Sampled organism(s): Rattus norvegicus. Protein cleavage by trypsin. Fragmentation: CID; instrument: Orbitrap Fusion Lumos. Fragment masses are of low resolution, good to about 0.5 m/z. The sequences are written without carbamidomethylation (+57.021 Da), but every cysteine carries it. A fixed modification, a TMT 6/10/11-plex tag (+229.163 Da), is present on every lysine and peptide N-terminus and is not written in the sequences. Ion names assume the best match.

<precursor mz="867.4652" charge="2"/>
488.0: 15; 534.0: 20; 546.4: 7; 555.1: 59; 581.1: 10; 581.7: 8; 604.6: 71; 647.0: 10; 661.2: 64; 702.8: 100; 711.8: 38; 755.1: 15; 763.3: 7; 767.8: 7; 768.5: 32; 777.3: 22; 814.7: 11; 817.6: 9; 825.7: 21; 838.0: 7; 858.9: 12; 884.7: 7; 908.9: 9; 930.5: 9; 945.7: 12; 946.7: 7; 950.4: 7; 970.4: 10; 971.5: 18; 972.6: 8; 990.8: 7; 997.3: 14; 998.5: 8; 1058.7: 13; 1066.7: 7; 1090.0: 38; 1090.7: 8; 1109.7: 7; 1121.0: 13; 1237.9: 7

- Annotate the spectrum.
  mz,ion
763.3,y6
971.5,b6
555.1,b7 2+
604.6,b8 2+
661.2,b9 2+
711.8,b10 2+
972.6,b6 iso1

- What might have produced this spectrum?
  QLLNCLHVITMY
Probability correct: 0.95
Other candidates: none in contention

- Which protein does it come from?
  Glycogen phosphorylase, liver form (Pygl, P09811), residues 577 to 588.

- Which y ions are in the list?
  y6.

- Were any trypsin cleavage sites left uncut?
  Zero missed sites.

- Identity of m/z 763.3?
  Ion: y6. m/z: 763.3. Corresponds to the last 6 residues (HVITMY), charge 1+.